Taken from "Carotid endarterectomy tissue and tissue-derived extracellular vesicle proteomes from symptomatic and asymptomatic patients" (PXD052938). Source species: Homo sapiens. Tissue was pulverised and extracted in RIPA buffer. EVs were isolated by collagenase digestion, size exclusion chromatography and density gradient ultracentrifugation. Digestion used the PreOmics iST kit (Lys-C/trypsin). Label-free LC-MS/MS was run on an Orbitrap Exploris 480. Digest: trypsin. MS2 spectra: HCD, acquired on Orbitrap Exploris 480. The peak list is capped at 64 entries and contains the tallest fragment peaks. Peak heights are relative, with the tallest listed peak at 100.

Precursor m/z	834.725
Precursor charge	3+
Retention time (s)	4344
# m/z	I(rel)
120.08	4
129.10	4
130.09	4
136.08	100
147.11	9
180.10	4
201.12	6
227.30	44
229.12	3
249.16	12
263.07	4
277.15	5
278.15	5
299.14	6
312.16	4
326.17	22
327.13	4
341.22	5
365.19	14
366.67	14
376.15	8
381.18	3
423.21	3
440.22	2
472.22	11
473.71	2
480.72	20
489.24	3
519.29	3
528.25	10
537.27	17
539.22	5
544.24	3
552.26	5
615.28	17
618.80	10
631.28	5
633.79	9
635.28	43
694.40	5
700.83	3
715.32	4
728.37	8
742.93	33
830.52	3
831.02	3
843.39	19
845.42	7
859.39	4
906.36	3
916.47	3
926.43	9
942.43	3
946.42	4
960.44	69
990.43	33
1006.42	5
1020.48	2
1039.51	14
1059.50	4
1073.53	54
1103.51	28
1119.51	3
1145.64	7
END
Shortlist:
- RAEDYPIDLYYLM[Oxidation]DLSYSMK [0.99]
Modified residues: oxidation on M13
Matched intensity: 79%
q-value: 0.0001
Source protein: Integrin beta-1 (ITGB1, P05556)
Species: Homo sapiens
Order not fixed by the main ion series: R1-D4
Fragment ions: y1-H2O at 129.10, y1-NH3 at 130.09, imm. Y at 136.08, y1 at 147.11, int(LS) at 201.12, int(ID) at 229.12, int(LY-CO) at 249.16, int(M[Oxidation]D) at 263.07, int(LY) at 277.15, y2 at 278.15, y5-H2O++ at 299.14, int(PID) at 326.17, int(YY) at 327.13, y3 at 365.19, b6++ at 366.67, int(DYP) at 376.15, b7++ at 423.21, int(LYY) at 440.22, b4 at 472.22, b8++ at 480.72, int(DYPI) at 489.24, y4 at 528.25, b9++ at 537.27, int(YLM[Oxidation]D) at 539.22, y9++ at 552.26, y5 at 615.28, b10++ at 618.80, y10++ at 633.79, b5 at 635.28, y11++ at 715.32, y6 at 728.37, y7 at 843.39, b7 at 845.42, y8-CH4SO at 926.43, b8-H2O at 942.43, b8 at 960.44, y8 at 990.43, y9-CH4SO at 1039.51, b9 at 1073.53, y9 at 1103.51